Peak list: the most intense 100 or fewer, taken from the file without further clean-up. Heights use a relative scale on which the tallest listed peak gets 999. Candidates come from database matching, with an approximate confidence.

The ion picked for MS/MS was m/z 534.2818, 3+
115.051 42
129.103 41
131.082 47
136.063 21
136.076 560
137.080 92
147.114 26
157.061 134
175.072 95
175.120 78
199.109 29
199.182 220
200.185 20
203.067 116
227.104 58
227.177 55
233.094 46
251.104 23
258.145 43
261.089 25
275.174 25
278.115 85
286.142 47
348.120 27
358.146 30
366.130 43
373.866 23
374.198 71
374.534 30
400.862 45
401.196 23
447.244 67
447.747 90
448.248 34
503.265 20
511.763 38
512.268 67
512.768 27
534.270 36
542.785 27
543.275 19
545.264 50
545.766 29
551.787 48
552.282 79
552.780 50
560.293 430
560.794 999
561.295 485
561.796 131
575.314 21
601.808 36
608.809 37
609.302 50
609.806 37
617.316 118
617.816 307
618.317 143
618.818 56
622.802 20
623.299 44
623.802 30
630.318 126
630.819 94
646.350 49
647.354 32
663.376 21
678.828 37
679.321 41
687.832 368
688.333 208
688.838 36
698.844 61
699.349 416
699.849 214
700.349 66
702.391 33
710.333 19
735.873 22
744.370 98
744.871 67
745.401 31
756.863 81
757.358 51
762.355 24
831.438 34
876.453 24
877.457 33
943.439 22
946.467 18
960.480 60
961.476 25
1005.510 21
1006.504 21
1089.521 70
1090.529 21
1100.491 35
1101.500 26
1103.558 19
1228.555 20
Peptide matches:
  LLDGLEEEARAEQK	99%
Modified residues: none; Molecular formula: C67H113N19O26; Theoretical neutral mass: 1599.8104 Da; Mass error: +8.2 ppm; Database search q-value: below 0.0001; Protein match: Adenylosuccinate synthetase (purA, A0A8S0WE23); Organism: Acididesulfobacillus acetoxydans; Measured neutral mass: 1599.824 Da; Stretches of unproven order: A9-E12
Peak assignments:
y1-H2O 129.103
y1 147.114
a2 199.182
a2 M+1 200.185
b2 227.177
y2-NH3 258.145
y2 275.174
int. LDG 286.142
y9^2 545.264
y9^2 M+1 545.766
y10^2 601.808
y11^2 630.318
y11^2 M+1 630.819
y12-H2O^2 678.828
y12-NH3^2 679.321
y12^2 687.832
y12^2 M+1 688.333
y12^2 M+2 688.838
y6 702.391
y13^2 744.370
y13^2 M+1 744.871
y7 831.438
y8 960.480
y8 M+1 961.476
y9 1089.521
y9 M+1 1090.529

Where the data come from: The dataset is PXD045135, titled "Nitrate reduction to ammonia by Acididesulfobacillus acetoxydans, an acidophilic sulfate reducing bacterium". The sample was sourced from Acididesulfobacillus acetoxydans. Conditions of this sample: strain: DSM 29876; material: cells; medium: anoxic basal medium with glycerol and yeast extract; time: mid-exponential phase; treatment: nitrate as electron acceptor (20 mM nitrate). The sample was digested using trypsin. The peptide ions were fragmented by HCD; the mass spectrometer was Orbitrap Exploris 480.